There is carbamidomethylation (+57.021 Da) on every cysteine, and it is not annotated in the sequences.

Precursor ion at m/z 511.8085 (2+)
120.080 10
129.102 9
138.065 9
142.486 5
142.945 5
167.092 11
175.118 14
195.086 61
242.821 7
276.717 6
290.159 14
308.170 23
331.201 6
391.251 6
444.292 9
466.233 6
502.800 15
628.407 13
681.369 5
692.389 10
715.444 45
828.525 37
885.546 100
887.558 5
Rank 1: HGLSALLVGR, very high
Elemental formula: C45H79N15O12; Calculated mass: 1021.6033 Da; Cleavages seen: 7 of 9; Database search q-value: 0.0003; Stretches of unproven order: L7-G9
Identified fragments:
ion	m/z
y9	885.546
b2	195.086
y7	715.444
y8	828.525
b3	308.170
p-18^2+	502.800
y1	175.118
b3-18	290.159
y6	628.407
a2	167.092
y4	444.292
b5	466.233

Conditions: Proteolysis was carried out with trypsin. The spectra come from Orbitrap Exploris 480, and fragmentation was by HCD.